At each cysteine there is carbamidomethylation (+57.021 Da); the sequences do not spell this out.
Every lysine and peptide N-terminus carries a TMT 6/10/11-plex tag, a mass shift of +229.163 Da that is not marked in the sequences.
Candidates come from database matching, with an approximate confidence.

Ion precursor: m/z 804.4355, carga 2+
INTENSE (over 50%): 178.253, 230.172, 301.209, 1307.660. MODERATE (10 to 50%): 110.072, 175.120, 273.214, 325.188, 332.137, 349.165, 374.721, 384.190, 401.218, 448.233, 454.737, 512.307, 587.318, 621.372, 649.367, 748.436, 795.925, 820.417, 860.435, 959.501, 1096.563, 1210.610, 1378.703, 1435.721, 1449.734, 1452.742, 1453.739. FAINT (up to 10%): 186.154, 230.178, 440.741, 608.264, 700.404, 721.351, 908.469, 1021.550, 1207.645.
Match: APNHVCIVSPER (99%)
Modified residues: only the fixed ones; Calculated mass: 1606.8453 Da; Precursor error: +7.0 ppm; Explained intensity: 69%; Cleavages seen: 9 of 11; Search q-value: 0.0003; Specificity: one end was not made by the enzyme; Order not shown by the fragments: V8-S9, P10-E11
Peak identities: [(175.120, "y1"), (401.218, "y3"), (587.318, "y5"), (700.404, "y6"), (860.435, "y7"), (959.501, "y8"), (1096.563, "y9"), (1210.610, "y10"), (1307.660, "y11"), (301.209, "b1"), (512.307, "b3"), (649.367, "b4"), (748.436, "b5"), (908.469, "b6"), (454.737, "b6++"), (1021.550, "b7"), (1207.645, "b9"), (384.190, "y3-NH3"), (273.214, "a1"), (621.372, "a4"), (795.925, "p-NH3++"), (349.165, "int. PNH"), (448.233, "int. PNHV"), (608.264, "int. PNHVC"), (721.351, "int. PNHVCI"), (110.072, "H immonium"), (230.172, "cleaved tag")]

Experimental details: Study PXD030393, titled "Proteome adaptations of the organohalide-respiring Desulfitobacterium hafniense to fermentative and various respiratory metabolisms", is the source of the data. The analysed material came from Desulfitobacterium hafniense DCB-2. Sample conditions: strain: DCB-2; material: cells; extract: OFF-Gel peptide fraction; fraction: 09. Proteins were cut into peptides with trypsin. Spectra were acquired by HCD fragmentation; the instrument was Orbitrap Fusion Lumos.